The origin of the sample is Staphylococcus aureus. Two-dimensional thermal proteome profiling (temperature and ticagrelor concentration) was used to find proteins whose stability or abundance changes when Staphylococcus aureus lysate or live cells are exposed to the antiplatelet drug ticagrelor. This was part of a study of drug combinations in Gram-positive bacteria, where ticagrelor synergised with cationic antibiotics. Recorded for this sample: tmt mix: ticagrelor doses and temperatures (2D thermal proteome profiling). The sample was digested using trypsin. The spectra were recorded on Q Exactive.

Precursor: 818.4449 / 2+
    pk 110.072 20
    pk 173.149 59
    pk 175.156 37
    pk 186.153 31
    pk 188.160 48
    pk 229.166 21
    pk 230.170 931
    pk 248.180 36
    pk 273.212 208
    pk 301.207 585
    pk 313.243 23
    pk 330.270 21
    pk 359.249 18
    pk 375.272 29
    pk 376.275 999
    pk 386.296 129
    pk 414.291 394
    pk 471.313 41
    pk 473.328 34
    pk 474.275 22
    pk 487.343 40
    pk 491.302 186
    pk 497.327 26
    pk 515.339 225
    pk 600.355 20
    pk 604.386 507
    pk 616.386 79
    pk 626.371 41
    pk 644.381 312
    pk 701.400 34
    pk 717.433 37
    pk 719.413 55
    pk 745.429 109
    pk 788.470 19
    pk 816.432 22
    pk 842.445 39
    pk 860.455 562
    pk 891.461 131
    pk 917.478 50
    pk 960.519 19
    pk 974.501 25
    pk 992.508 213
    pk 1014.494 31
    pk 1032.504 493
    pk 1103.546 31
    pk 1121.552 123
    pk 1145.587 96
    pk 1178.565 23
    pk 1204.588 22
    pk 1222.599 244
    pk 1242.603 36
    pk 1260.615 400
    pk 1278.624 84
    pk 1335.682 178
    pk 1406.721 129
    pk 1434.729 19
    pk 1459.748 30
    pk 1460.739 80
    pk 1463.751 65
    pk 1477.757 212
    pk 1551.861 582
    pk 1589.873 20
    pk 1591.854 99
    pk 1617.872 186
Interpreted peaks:
230.170,cleaved tag
273.212,a(1)
301.207,b(1)
359.249,y(1)-NH3
376.275,y(1)
386.296,a(2)
414.291,b(2)
474.275,y(2)-NH3
487.343,a(3)
491.302,y(2)
497.327,b(3)-H2O
515.339,b(3)
604.386,y(3)
616.386,a(4)
626.371,b(4)-H2O
644.381,b(4)
701.400,y(4)-H2O
717.433,a(5)
719.413,y(4)
745.429,b(5)
842.445,b(6)-H2O
860.455,b(6)
891.461,y(6)
917.478,b(7)
974.501,y(7)-H2O
992.508,y(7)
1014.494,b(8)-H2O
1032.504,b(8)
1103.546,y(8)-H2O
1121.552,y(8)
1145.587,b(9)
1204.588,y(9)-H2O
1222.599,y(9)
1242.603,b(10)-H2O
1260.615,b(10)
1335.682,y(10)
Proposed peptides:
* (tmt)-ALTETDGDIDK(tmt) (99%)
Modifications: a TMT 6/10/11-plex tag on the N-terminus and a TMT 6/10/11-plex tag on K11
Chemical formula: C64[13C]8H120N14[15N]2O26
Theoretical neutral mass: 1634.8769 Da
Mass error: -1.0 ppm
Matched intensity: 79%
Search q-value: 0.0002
Protein match: Elongation factor Ts (tsf, P64054)
Location: 26-36
Organism: Staphylococcus aureus
Order not fixed by the main ion series: none